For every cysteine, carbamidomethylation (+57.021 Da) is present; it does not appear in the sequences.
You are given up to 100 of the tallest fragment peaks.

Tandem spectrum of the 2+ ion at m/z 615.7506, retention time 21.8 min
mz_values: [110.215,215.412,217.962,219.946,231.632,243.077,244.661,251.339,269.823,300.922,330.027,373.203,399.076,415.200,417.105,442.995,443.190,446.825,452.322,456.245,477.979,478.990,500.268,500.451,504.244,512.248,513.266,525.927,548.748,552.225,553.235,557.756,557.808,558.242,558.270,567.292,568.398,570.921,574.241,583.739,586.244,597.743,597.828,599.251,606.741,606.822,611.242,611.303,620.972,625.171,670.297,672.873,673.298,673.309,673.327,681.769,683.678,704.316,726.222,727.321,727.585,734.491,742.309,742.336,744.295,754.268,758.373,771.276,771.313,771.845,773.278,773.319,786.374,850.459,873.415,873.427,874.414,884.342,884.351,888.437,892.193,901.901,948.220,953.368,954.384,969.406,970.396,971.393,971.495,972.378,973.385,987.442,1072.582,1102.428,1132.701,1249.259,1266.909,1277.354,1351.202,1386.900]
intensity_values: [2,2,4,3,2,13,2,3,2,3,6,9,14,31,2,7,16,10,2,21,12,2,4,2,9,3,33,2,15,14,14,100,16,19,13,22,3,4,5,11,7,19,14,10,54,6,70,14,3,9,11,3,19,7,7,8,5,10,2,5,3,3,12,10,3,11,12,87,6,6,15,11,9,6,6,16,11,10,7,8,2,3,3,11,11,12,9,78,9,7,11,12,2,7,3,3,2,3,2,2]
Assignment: QMSLCGT(ph)PEK (near certain, 99%)
Calculated mass: 1229.4822 Da; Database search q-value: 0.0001; Protein's organism: Homo sapiens; Measured neutral mass: 1229.487 Da; Order taken from the database: G6-T7, P8-K10
Identified fragments:
- 373.203: y3
- 611.242: y5
- 771.276: y6
- 884.351: y7
- 971.393: y8
- 1102.428: y9
- 456.245: y4-H3PO4
- 513.266: y5-H3PO4
- 673.298: y6-H3PO4
- 786.374: y7-H3PO4
- 873.415: y8-H3PO4
- 953.368: y8-H2O
- 243.077: b2-NH3
- 443.190: b4-NH3
- 606.741: prec-H2O++
- 399.076: internal-CGT(ph)

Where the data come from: The material is from Homo sapiens. The sample: strain: HEK293T; material: cell lysate; extract: TiO2 phosphopeptide enrichment; genotype: GFP only (control). Proteins were digested with trypsin.